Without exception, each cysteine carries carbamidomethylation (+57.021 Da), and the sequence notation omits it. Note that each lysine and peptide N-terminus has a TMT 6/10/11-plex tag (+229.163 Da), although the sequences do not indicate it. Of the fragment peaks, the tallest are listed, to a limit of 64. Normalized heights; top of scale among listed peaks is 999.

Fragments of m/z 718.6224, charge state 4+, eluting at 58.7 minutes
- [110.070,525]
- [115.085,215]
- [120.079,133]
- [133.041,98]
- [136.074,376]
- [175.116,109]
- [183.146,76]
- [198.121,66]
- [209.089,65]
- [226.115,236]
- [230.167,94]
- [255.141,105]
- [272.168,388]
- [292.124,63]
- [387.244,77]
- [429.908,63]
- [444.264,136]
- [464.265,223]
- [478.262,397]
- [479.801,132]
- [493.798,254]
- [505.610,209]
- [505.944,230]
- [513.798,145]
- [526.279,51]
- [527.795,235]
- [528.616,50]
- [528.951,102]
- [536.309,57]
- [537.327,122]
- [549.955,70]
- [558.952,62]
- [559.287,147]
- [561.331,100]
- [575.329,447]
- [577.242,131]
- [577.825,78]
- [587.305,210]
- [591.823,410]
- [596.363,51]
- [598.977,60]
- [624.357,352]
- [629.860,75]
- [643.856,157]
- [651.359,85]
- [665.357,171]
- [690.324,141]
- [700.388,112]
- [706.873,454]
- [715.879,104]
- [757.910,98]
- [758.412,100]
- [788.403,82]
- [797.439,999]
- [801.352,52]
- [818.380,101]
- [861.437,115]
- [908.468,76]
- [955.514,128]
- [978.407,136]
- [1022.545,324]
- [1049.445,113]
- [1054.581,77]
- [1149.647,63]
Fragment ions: 175.116 = y1 +R, 272.168 = y2 +P, 587.305 = y5 +SVE, 700.388 = y6 +L, 797.439 = y7 +P, 1022.545 = y9 +PQ, 537.327 = b3 +LGH, 624.357 = b4 +S, 955.514 = b7 +PPH, 478.262 = b7++, 1054.581 = b8 +V, 527.795 = b8++, 591.823 = b9++ +Q, 665.357 = b10++ +F, 715.879 = b11++ +T, 861.437 = b13++ +YQ, 255.141 = y2-NH3, 908.468 = y8-NH3, 706.873 = b11-H2O++, 788.403 = b12-H2O++, 596.363 = a4, 198.121 = QP-CO internal, 226.115 = QP internal, 292.124 = YQ internal, 526.279 = PLSVE internal, 559.287 = PPHVQ internal, 110.070 = Imm-H, 120.079 = Imm-F, 136.074 = Imm-Y, 230.167 = tag ion
Best match: LGHSPPHVQFTYQQPQPLSVEPR, probability 99%
Elemental formula: C128[13C]4H200N35[15N]O36
Theoretical neutral mass: 2870.5031 Da
Precursor neutral mass: 2870.460 Da
Another precursor seems to contribute: AKDNVYHLDCFACQLCNQR (4+, m/z 718.34): 577.242 = y4, 690.324 = y5, 818.380 = y6, 978.407 = y7, 1049.445 = y8, 1149.647 = b6

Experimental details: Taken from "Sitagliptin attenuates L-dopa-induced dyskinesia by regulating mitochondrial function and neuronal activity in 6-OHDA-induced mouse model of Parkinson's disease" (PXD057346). Source organism: Mus musculus. For digestion, trypsin was used. Tandem mass spectra were obtained on Orbitrap Exploris 240 by means of HCD fragmentation.